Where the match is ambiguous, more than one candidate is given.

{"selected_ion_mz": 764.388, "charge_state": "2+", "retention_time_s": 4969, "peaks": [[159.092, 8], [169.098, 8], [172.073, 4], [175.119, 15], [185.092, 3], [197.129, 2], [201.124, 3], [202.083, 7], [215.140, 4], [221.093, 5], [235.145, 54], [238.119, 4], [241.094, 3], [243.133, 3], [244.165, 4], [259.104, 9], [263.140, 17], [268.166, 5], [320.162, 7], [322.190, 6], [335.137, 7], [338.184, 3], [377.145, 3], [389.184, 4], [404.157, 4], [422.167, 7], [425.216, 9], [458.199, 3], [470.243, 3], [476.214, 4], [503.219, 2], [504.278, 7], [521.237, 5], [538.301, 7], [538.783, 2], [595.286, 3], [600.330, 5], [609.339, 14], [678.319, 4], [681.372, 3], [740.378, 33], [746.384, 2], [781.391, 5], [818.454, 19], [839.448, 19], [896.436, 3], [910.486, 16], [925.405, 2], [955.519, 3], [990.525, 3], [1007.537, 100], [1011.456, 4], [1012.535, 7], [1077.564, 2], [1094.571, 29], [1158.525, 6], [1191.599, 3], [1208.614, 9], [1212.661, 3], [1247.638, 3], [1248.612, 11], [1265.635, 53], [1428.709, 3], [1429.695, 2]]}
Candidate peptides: {"VYGNSPAVMALSYR": 0.99}
Mods: none
Molecular formula: C68H106N18O20S
Theoretical neutral mass: 1526.7551 Da
Precursor neutral mass: 1526.761 Da
Stretches of unproven order: none
Assigned peaks: [(175.12, "y1"), (338.18, "y2"), (425.22, "y3"), (538.30, "y4"), (609.34, "y5"), (740.38, "y6"), (839.45, "y7"), (910.49, "y8"), (1007.54, "y9"), (504.28, "y9^2"), (1094.57, "y10"), (1208.61, "y11"), (1265.64, "y12"), (1428.71, "y13"), (263.14, "b2"), (320.16, "b3"), (521.24, "b5"), (538.78, "y10-H2O^2"), (1191.60, "y11-NH3"), (1248.61, "y12-NH3"), (235.15, "a2"), (169.10, "PA internal"), (172.07, "GN internal"), (185.09, "SP internal"), (201.12, "LS internal"), (202.08, "NS internal"), (221.09, "YG internal"), (241.09, "GNS-H2O internal"), (259.10, "GNS internal"), (268.17, "PAV internal"), (335.14, "YGN internal"), (422.17, "YGNS internal"), (470.24, "PAVMA internal")]

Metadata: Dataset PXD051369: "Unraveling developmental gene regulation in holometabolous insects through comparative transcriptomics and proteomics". The sample originates from Bombyx mori. Conditions of this sample: material: whole animal; time: pupa, day 3 post-pupation; stage: pupa. The enzyme used for digestion was trypsin. The fragmentation method was HCD, and the measurements were made on Orbitrap Exploris 480.